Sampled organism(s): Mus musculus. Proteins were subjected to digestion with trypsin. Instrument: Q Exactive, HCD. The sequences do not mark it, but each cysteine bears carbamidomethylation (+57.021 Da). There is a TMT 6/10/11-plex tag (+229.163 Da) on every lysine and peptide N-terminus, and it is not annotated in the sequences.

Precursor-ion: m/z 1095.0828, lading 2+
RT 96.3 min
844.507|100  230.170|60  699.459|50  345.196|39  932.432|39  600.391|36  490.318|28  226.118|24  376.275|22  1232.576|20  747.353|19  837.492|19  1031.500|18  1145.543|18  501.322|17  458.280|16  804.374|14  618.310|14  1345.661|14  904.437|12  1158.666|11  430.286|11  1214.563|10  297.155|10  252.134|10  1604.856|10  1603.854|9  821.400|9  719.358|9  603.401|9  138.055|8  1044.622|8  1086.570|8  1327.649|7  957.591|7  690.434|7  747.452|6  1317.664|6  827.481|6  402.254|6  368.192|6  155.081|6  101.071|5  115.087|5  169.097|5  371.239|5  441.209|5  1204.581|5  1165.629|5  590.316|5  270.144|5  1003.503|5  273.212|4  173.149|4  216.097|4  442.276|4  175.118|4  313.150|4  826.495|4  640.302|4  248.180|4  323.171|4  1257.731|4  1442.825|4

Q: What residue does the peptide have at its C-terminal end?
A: K = lysine.

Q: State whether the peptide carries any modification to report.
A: No modification to report.

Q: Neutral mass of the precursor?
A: By the relation M = (m/z − 1.00728) × 2, M is 2188.151 Da.

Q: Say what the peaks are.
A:
376.275: y(1) +K
490.318: y(2) +N
603.401: y(3) +I
690.434: y(4) +S
747.452: y(5) +G
844.507: y(6) +P
957.591: y(7) +L
1044.622: y(8) +S
1158.666: y(9) +N
1257.731: y(10) +V
1442.825: y(12) +GQ
345.196: b(1) +D
458.280: b(2) +I
618.310: b(3) +C
747.353: b(4) +E
804.374: b(5) +G
932.432: b(6) +Q
1031.500: b(7) +V
1145.543: b(8) +N
1232.576: b(9) +S
1345.661: b(10) +L
826.495: y(6)-H2O
827.481: y(6)-NH3
1214.563: b(9)-H2O
1327.649: b(10)-H2O
430.286: a(2)
590.316: a(3)
719.358: a(4)
904.437: a(6)
1003.503: a(7)
1204.581: a(9)
1317.664: a(10)
1086.570: parent-NH3++
155.081: internal PG
101.071: imm Q
230.170: whole tag

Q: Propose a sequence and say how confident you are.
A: DICEGQVNSLPGSINK
Estimated probability: 99%

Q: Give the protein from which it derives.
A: Complement C3 (C3, P01027), residues 1156 to 1171.

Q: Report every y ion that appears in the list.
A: y1, y2, y3, y4, y5, y6, y7, y8, y9, y10 and y12.

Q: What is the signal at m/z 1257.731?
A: The annotation at m/z 1257.731 is y(10), which stands for the last 10 residues (VNSLPGSINK), charge 1+.

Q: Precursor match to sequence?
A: Error in ppm: -2.4 (calculated m/z 1095.0855).